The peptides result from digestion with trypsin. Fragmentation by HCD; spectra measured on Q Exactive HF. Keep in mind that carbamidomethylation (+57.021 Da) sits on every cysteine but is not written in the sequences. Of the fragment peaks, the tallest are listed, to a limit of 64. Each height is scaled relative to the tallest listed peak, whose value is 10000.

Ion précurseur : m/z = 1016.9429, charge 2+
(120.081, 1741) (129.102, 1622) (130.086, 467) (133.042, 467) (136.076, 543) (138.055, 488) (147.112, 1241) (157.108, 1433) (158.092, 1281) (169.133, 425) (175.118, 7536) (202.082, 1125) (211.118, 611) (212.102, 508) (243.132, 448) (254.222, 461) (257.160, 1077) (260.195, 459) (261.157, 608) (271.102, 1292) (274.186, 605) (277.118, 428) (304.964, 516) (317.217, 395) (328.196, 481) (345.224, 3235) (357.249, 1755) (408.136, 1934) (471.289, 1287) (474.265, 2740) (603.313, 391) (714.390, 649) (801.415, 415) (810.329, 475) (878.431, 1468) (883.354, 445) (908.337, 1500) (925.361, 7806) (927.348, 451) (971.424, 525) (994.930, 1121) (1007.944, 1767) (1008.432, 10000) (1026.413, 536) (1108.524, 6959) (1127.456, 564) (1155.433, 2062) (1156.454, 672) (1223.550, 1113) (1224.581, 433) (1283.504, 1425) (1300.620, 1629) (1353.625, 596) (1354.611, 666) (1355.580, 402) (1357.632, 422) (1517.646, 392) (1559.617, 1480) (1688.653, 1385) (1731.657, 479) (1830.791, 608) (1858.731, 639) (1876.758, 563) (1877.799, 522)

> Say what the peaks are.
  120.08 imm F
  133.04 imm C(cam)
  136.08 imm Y
  157.11 y1-H2O
  158.09 y1-NH3
  175.12 y1
  211.12 b2-NH3
  257.16 y2-NH3
  274.19 y2
  277.12 int(FE)
  328.20 y3-NH3
  345.22 y3
  474.27 y4
  603.31 y5
  810.33 b6
  878.43 y7
  908.34 b7-NH3
  925.36 b7
  1007.94 precursor-H2O(2+)
  1008.43 precursor-NH3(2+)
  1026.41 b8
  1108.52 y9
  1127.46 a9
  1155.43 b9
  1223.55 y10
  1283.50 b10
  1354.61 y11
  1517.65 y12
  1559.62 b12
  1688.65 b13
  1876.76 y15

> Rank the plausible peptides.
RAQCYMDTEQFEEAVR (firm)